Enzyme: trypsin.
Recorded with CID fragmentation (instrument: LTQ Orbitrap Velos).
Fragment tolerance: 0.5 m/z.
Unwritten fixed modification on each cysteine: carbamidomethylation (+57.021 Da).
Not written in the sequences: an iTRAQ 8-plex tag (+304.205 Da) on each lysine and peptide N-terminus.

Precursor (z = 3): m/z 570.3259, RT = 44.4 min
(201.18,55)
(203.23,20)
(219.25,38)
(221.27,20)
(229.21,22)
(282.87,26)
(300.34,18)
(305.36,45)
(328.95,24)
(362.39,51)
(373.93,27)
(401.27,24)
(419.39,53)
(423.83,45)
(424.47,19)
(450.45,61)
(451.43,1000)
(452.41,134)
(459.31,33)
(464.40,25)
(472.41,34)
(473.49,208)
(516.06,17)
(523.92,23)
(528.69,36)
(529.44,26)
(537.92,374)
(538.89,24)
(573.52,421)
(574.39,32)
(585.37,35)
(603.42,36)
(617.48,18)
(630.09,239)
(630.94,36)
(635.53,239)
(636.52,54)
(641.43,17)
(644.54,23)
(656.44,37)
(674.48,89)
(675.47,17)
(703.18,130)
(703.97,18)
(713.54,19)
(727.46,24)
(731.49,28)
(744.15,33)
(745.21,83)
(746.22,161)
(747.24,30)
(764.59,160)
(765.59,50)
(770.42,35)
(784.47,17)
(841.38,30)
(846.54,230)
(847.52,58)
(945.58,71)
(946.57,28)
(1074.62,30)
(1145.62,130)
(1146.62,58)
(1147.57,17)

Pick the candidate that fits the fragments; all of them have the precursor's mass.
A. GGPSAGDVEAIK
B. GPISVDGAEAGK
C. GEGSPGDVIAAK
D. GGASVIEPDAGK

Select A (GGPSAGDVEAIK).

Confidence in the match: 0.99
Fragment matches: 451.43 is y1, 573.52 is b10++, 537.92 is b9++, 635.53 is y3, 630.09 is b11++, 846.54 is b7, 473.49 is b8++, 764.59 is y4, 452.41 is y1 M+1, 1145.62 is b10, 674.48 is b5 or y11++, 945.58 is b8, 1146.62 is b10 M+1, 847.52 is b7 M+1, 636.52 is y3 M+1, 419.39 is b2, 362.39 is b1, 765.59 is y4 M+1, 423.83 is b7++, 656.44 is b5-H2O, 603.42 is b4, 585.37 is b4-H2O, 1074.62 is b9, 731.49 is b6, 946.57 is b8 M+1, 282.87 is y2++, 464.40 is b8-H2O++, 401.27 is b2-H2O